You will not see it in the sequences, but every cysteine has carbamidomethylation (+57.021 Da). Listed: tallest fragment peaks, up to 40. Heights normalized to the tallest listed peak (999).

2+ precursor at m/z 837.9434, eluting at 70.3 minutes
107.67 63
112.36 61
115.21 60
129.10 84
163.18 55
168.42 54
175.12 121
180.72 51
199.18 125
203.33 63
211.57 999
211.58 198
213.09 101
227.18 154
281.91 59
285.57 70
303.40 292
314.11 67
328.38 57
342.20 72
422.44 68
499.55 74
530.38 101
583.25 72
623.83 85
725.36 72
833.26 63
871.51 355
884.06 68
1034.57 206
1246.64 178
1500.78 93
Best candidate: LLDSPDYPEDVKKR (very high, 99%)
Chemical formula: C74H119N19O25
Theoretical neutral mass: 1673.8625 Da
Mass error: +5.8 ppm
Organism: Drosophila melanogaster
Observed mass: 1673.872 Da
Order taken from the database: P5-D6, P8-D10, V11-K13
Peak identities: {"871.51": "y7", "1034.57": "y8", "1246.64": "y10", "227.18": "b2", "199.18": "a2", "175.12": "y1", "530.38": "y4", "623.83": "y10^2", "342.20": "b3"}

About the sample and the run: The analysed material came from Drosophila melanogaster. Proteins were cut into peptides with trypsin. The experiment used HCD for fragmentation.